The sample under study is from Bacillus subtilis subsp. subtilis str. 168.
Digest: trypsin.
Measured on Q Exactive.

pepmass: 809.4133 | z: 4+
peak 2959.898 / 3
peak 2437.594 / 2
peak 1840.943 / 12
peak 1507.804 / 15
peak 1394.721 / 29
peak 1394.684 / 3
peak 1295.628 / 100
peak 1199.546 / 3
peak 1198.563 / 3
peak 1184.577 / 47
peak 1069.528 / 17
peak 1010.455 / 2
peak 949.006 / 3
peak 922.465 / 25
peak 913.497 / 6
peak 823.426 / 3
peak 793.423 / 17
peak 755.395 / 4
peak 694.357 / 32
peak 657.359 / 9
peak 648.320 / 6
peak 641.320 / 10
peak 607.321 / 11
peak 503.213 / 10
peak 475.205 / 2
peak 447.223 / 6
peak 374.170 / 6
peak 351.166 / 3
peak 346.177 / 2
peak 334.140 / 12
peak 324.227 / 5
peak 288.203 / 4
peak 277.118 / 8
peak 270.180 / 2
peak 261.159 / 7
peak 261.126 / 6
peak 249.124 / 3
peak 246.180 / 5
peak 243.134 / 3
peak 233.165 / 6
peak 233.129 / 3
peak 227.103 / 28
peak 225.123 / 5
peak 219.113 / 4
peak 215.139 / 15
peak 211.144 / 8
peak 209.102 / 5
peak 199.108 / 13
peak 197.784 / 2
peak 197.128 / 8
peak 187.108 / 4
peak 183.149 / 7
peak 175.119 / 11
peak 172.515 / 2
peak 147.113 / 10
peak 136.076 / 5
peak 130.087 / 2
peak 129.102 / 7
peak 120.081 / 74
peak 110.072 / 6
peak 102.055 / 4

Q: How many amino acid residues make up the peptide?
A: Its length is 28 residues.

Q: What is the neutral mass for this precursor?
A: The calculation (m/z − 1.00728) × 4 returns 3233.624 Da.

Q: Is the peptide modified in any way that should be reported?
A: None.

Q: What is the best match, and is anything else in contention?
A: RPGFHVETPYPLLFADVPEFEVSSTMIR (99%)

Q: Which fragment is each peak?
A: 175.12 y1 +R; 288.20 y2 +I; 607.32 y5 +STM; 694.36 y6 +S; 793.42 y7 +V; 922.47 y8 +E; 1069.53 y9 +F; 1198.56 y10 +E; 1295.63 y11 +P; 648.32 y11²⁺; 1394.68 y12 +V; 199.11 b5³⁺; 823.43 b7 +VE; 1184.58 b10 +TPY; 641.32 b11²⁺ +P; 1394.72 b12 +L; 1507.80 b13 +L; 1840.94 b16 +FAD; 183.15 internal PL-CO; 187.11 internal VS; 197.13 internal VP; 211.14 internal PL; 219.11 internal FA; 227.10 internal PE; 233.17 internal LF-CO; 249.12 internal EF-CO; 261.16 internal LF; 277.12 internal EF; 324.23 internal PLL; 334.14 internal FAD; 346.18 internal TMI; 374.17 internal PEF; 447.22 internal LFAD; 503.21 internal PEFE; 657.36 internal PLLFAD; 102.06 immonium E; 110.07 immonium H; 120.08 immonium F; 136.08 immonium Y